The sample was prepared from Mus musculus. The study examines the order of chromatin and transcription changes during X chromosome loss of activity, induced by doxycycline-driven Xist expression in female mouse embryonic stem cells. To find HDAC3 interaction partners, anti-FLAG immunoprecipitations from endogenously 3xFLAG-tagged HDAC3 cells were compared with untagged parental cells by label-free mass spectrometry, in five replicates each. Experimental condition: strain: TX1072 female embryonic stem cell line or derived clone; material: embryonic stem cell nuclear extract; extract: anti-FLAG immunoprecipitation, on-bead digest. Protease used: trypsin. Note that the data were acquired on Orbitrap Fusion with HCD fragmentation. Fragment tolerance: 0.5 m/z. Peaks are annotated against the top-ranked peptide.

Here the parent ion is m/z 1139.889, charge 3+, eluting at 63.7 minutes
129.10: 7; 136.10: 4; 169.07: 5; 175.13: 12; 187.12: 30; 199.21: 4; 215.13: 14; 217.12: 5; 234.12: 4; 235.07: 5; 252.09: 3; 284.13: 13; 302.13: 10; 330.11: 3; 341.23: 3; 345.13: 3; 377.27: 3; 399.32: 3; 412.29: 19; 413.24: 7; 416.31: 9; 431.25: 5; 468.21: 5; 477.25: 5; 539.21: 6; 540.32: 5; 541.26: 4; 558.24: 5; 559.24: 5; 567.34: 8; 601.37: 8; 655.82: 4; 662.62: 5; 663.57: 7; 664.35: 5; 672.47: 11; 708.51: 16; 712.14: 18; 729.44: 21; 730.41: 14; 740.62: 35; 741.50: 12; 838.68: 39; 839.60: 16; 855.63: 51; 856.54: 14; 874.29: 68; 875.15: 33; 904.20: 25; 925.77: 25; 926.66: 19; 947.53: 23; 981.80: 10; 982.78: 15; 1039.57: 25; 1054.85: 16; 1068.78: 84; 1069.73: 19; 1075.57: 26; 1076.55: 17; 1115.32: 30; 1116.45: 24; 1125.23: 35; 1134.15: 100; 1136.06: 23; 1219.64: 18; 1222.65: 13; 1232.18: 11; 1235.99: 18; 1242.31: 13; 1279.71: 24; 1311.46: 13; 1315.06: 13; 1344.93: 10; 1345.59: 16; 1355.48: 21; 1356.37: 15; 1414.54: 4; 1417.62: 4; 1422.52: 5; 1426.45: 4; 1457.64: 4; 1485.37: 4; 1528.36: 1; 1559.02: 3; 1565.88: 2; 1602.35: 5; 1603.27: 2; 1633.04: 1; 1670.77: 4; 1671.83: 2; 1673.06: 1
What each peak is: 1134.15 (p-H2O+++), 1068.78 (y29+++), 874.29 (y16++), 838.68 (y15++), 1125.23 (y20++), 1115.32 (b21++), 187.12 (a2), 1039.57 (y28+++), 904.20 (y24+++), 1279.71 (b24++), 947.53 (y8), 1355.48 (y24++), 729.44 (y6), 1235.99 (b23++), 1345.59 (b25++), 708.51 (b7), 215.13 (b2), 1242.31 (y22++), 284.13 (b3-H2O), 175.13 (y1), 302.13 (b3), 416.31 (y3), 1602.35 (y29++), 1485.37 (y27++), 136.10 (imm. Y), 1670.77 (b15), 1559.02 (y28++), 399.32 (y3-NH3), 1671.83 (b15 13C), 1565.88 (b29++)
Hits:
1. TLSFGSDLNYATREDAPVGPHLQ[Deamidated]SMPSEQIR, low